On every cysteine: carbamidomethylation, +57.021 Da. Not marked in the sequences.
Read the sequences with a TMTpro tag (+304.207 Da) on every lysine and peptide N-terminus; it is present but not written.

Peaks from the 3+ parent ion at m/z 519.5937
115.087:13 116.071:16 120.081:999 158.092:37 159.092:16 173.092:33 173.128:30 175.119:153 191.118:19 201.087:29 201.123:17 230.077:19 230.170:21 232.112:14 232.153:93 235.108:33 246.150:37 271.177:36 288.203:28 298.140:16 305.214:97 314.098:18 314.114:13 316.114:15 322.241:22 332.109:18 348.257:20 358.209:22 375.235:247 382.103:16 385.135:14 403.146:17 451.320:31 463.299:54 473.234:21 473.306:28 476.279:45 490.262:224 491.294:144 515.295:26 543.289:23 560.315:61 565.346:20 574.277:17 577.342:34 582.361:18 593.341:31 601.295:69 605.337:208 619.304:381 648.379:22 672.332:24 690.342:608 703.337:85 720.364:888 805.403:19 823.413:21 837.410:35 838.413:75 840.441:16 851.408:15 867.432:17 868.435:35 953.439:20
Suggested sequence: WNDFAEDSLR - 0.99
Chemical formula: C63[13C]7H102N16[15N]2O22
Share of listed intensity explained: 84%
Bond coverage: 9 of 9
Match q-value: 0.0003
Precursor neutral mass: 1555.759 Da
Residues whose order the peaks leave open: none
Peak assignments: [(120.081, "immonium F"), (158.092, "y1-17"), (159.092, "immonium W"), (173.092, "int(AE-28)"), (173.128, "int(SL-28)"), (175.119, "y1"), (201.087, "int(AE)"), (201.123, "int(SL)"), (230.077, "int(ND)"), (271.177, "y2-17"), (288.203, "y2"), (305.214, "whole tag"), (314.098, "int(EDS-18)"), (316.114, "int(AED)"), (332.109, "int(EDS)"), (358.209, "y3-17"), (375.235, "y3"), (403.146, "int(AEDS)"), (463.299, "a1"), (473.234, "y4-17"), (490.262, "y4"), (491.294, "b1"), (577.342, "a2"), (601.295, "y5-18"), (605.337, "b2"), (619.304, "y5"), (672.332, "y6-18"), (690.342, "y6"), (703.337, "b3-17"), (720.364, "b3"), (837.410, "y7"), (867.432, "b4")]

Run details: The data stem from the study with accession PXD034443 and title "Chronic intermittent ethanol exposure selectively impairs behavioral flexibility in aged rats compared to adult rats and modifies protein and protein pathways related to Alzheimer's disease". Sample: Rattus norvegicus. Sample details: material: hippocampus; time: young adult (8 weeks old at start); tmt mix: ethanol gavage and water gavage rats; fraction: 19. Digestion was done with trypsin. The mass spectrometer was Q Exactive HF.